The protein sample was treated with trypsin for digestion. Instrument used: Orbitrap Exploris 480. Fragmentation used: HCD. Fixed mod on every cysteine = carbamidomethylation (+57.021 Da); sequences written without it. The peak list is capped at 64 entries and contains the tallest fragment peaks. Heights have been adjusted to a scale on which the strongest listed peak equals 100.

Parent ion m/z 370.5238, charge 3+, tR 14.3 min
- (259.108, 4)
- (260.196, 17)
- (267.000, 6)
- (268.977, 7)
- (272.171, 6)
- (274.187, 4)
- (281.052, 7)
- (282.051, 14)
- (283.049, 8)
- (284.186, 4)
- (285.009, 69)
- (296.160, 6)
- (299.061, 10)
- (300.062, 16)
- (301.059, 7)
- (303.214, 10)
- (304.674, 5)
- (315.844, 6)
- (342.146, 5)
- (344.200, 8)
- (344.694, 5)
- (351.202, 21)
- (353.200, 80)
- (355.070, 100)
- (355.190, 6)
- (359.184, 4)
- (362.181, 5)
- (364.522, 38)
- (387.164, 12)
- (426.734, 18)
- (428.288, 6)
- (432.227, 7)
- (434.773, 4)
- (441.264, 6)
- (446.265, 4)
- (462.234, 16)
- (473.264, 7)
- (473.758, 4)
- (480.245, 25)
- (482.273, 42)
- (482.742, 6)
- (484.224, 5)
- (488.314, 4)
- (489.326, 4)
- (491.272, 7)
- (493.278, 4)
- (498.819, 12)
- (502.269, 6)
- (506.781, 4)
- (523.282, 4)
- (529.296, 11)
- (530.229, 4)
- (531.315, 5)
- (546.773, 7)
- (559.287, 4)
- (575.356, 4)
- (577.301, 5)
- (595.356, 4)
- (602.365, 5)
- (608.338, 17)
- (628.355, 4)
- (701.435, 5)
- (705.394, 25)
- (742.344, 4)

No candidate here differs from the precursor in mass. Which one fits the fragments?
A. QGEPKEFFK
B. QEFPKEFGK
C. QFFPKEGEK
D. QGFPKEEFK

Answer: B
The number of matched b and y ions is 0 for A, 7 for B, 0 for C and 0 for D.

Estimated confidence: 0.99
Peak identities:
351.202,y3 +FGK
480.245,y4 +E
608.338,y5 +K
304.674,y5++
705.394,y6 +P
353.200,y6++
426.734,y7++ +F
462.234,y4-H2O
296.160,y5-NH3++
344.200,y6-H2O++
482.742,y8-NH3++
387.164,b3-H2O
484.224,b4-H2O
742.344,b6-NH3
364.522,parent-H2O+++
502.269,internal EFPK
559.287,internal PKEFG